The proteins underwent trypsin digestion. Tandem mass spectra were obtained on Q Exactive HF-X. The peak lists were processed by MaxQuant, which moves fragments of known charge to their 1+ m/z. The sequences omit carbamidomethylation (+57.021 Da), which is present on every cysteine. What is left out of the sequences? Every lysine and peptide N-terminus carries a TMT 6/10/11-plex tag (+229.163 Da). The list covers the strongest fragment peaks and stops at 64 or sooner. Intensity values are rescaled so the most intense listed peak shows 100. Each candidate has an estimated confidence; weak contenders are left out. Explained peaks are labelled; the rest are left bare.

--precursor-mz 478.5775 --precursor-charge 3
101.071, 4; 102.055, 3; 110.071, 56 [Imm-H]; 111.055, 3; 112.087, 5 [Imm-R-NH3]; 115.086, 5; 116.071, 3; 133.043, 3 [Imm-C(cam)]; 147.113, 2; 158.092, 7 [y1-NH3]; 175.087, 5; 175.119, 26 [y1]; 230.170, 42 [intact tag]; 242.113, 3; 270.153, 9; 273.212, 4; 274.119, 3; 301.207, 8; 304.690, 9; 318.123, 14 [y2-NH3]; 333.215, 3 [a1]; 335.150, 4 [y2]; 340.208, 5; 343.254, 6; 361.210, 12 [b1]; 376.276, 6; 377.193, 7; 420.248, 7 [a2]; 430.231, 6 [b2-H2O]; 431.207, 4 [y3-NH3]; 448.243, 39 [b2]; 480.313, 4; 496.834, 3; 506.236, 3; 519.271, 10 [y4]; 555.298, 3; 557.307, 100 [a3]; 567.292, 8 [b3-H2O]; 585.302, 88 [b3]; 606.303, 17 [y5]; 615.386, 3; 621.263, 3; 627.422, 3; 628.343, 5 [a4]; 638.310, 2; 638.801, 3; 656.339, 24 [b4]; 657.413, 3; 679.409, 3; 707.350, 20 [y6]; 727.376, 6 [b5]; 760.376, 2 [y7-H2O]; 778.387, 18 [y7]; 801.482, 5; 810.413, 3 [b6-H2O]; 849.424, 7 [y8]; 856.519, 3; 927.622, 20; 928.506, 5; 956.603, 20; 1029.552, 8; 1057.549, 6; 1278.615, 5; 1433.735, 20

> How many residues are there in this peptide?
It has 11 residues.

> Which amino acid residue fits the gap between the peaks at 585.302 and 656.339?
Here the gap is 71.037, a match for alanine (A) with its residue mass of 71.037.

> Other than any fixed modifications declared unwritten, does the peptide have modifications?
None to report.

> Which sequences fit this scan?
MSHAATSALCR, probability 0.99